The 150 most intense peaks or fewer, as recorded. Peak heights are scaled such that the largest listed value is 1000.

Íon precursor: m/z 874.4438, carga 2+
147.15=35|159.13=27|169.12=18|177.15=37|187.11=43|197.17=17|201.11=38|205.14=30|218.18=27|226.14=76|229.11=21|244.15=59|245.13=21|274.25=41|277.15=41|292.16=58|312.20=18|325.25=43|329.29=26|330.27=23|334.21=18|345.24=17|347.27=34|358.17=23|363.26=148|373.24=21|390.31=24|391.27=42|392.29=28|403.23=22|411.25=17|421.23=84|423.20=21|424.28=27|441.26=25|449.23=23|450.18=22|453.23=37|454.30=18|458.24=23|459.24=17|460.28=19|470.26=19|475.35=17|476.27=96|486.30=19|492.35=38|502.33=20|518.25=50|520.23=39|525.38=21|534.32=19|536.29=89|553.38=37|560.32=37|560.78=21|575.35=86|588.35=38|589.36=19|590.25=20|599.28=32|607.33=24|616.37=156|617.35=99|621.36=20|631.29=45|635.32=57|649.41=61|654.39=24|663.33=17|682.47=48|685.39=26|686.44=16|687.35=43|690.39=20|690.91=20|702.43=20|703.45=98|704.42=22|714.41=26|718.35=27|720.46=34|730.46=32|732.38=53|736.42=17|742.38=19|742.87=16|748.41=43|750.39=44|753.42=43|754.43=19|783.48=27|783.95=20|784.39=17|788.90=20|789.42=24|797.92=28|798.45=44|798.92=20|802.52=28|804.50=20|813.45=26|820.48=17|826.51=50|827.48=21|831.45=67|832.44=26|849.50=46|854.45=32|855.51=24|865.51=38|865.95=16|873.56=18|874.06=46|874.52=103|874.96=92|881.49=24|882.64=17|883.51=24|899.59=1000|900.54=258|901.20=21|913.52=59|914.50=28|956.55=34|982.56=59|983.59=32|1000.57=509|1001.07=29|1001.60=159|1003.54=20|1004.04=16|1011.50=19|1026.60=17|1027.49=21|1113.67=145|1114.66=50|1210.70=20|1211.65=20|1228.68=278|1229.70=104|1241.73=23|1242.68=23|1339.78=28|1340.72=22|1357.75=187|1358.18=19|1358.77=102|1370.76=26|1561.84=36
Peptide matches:
#1 VSGFEDLTPVQVEEAK (99%)
Calculated mass: 1746.8676 Da
Share of listed intensity explained: 52%
Source protein: Short-chain dehydrogenase/reductase SDR (Nmar_1043, A9A3K7)
Position in protein: 219-234
Species: Nitrosopumilus maritimus
Observed mass: 1746.873 Da
Annotation:
147.15 y1
159.13 a2
187.11 b2
218.18 y2
226.14 b3-H2O
244.15 b3
329.29 y3-H2O
347.27 y3
363.26 a4
373.24 b4-H2O
391.27 b4
458.24 y4-H2O
476.27 y4
520.23 b5
575.35 y5
607.33 a6
635.32 b6
685.39 y6-H2O
703.45 y6
704.42 y6 13C
720.46 a7
730.46 b7-H2O
748.41 b7
802.52 y7
831.45 b8-H2O
832.44 b8-H2O 13C
849.50 b8
881.49 y8-H2O
899.59 y8
900.54 y8 13C
982.56 y9-H2O
1000.57 y9
1027.49 b10-H2O
1113.67 y10
1114.66 y10 13C
1228.68 y11
1229.70 y11 13C
1339.78 y12-H2O
1357.75 y12
1561.84 y14

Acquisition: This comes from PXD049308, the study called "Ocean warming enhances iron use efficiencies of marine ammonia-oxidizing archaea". Taxonomy: Nitrosopumilus maritimus SCM1. The protease used was trypsin. Instrument: Orbitrap Fusion. Fragment tolerance: 0.5 m/z.